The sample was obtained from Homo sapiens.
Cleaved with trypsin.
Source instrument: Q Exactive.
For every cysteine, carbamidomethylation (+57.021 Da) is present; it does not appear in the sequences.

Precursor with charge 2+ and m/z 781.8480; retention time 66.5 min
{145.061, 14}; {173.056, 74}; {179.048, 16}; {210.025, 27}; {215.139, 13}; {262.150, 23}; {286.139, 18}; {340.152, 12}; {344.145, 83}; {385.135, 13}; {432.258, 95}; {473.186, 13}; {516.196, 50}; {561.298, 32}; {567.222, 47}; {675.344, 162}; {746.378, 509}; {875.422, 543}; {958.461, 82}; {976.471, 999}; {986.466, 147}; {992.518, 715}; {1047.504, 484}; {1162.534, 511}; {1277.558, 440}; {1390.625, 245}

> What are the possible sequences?
(+43.01)-ELDDATEANEGLSR
Probability correct: 90%

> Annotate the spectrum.
145.061 a1; 173.056 b1; 262.150 y2; 286.139 b2; 344.145 internal LDD; 432.258 y4; 516.196 b4; 561.298 y5; 675.344 y6; 746.378 y7; 875.422 y8; 958.461 y9-H2O; 976.471 y9; 1047.504 y10; 1162.534 y11; 1277.558 y12